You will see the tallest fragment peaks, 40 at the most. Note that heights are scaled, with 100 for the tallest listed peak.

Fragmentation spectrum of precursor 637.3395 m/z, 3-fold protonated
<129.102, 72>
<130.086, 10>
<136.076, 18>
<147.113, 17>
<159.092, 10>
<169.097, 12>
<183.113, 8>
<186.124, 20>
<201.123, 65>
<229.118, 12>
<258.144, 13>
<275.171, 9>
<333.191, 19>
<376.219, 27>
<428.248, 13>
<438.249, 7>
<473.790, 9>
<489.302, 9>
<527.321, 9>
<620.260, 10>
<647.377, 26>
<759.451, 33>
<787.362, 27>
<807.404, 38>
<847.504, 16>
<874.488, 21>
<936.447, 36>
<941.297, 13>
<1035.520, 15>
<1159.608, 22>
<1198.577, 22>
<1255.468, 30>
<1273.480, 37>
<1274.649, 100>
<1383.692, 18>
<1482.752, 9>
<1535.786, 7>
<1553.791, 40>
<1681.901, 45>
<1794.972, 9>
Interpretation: DLKAVK[Carbamidomethyl]YVEC[Carbamidomethyl]SALTQK
P(correct): 0.90
Elemental formula: C83H140N22O27S; Calculated monoisotopic mass: 1908.9979 Da; Mass error: -0.6 ppm; Intensity explained: 58%; Bonds covered: 14 of 15; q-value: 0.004; Measured neutral mass: 1908.997 Da; Residues whose order the peaks leave open: S11-A12
What each peak is: y1 +K at 147.113, y2 +Q at 275.171, y3 +T at 376.219, y4 +L at 489.302, y6 +SA at 647.377, y7 +C[Carbamidomethyl] at 807.404, y8 +E at 936.447, y9 +V at 1035.520, y10 +Y at 1198.577, y11 +K[Carbamidomethyl] at 1383.692, y12 +V at 1482.752, y13 +A at 1553.791, y14 +K at 1681.901, y15 +L at 1794.972, b2 +DL at 229.118, b4 +KA at 428.248, b5 +V at 527.321, b7 2+ +K[Carbamidomethyl]Y at 438.249, y1-H2O at 129.102, y1-NH3 at 130.086, y2-NH3 at 258.144, y13-H2O at 1535.786, a2 at 201.123, Imm-Y at 136.076

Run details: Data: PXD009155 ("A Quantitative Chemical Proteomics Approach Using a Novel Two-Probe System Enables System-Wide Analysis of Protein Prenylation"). Organisms in this study: Homo sapiens and Mus musculus. The protein sample was treated with trypsin for digestion. Mass spectrometer: Q Exactive.